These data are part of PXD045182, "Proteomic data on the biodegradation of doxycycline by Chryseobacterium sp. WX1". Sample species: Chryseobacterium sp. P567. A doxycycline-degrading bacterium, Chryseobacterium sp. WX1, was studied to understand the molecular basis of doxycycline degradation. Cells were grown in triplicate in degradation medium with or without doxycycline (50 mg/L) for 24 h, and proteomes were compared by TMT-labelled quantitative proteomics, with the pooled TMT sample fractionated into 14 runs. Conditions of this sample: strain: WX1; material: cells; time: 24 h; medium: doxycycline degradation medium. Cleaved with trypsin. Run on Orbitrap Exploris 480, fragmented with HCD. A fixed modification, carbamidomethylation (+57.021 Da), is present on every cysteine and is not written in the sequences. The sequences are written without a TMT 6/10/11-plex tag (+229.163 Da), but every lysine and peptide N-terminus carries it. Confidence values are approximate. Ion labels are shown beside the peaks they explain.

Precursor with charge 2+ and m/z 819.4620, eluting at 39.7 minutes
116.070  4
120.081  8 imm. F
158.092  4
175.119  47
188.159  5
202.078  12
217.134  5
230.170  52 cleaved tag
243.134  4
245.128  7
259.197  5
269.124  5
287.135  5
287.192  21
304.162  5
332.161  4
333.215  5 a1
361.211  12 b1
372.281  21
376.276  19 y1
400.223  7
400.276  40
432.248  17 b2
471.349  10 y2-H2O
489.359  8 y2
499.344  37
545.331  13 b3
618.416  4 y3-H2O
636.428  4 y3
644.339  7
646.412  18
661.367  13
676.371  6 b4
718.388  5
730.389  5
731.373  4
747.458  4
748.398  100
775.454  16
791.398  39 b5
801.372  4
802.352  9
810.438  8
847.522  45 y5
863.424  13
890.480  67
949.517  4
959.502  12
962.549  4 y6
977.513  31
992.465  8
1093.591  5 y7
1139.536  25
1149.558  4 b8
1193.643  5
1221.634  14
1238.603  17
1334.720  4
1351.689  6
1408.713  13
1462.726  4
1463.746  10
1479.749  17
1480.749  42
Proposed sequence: MAIMDPNFIK - 99%
Theoretical neutral mass: 1636.9087 Da | Precursor error: +0.5 ppm | Intensity explained: 26% | Neutral mass: 1636.909 Da | Residues the ladder does not order: P6-N7